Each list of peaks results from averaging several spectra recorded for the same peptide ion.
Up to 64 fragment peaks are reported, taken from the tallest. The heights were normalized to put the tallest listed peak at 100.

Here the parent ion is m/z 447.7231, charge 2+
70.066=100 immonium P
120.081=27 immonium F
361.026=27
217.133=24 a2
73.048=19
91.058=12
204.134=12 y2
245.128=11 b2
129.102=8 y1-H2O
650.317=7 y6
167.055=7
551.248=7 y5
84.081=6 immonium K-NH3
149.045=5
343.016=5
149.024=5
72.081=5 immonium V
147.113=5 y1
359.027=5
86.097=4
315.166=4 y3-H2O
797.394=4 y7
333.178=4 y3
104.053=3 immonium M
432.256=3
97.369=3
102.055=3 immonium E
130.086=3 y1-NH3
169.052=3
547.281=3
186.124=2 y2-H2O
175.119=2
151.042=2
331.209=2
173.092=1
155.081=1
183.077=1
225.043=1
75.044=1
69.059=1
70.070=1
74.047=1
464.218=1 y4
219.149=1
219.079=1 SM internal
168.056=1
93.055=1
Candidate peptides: {"PFVSMEGK": 0.99}
Modified residues: none
Molecular formula: C40H63N9O12S
Monoisotopic mass: 893.4317 Da
Explained intensity: 66%
Bonds covered: 7 of 7

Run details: Material from Escherichia coli was analysed. Fragmentation = HCD.